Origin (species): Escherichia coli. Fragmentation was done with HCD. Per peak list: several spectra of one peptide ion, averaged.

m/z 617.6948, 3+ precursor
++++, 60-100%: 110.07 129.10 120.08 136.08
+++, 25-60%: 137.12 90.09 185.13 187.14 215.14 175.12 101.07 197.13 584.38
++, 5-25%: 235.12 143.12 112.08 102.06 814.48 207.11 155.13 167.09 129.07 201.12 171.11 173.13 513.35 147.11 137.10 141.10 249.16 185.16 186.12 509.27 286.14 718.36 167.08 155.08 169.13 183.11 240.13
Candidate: QLEK[+27.9949]IVGLQTEAPLKR, 50% or [+27.9949]-QLEKIVGLQTEAPLKR, 35%
Same sequence; the site is what is uncertain.
From protein: Formate acetyltransferase 1 (pflB, P09373); Residues: 93-108
Ion assignments for the leading candidate: 101.07 a1; 102.06 Imm-E; 175.12 y1; 509.27 b4-H2O; 513.35 y4; 584.38 y5; 814.48 y7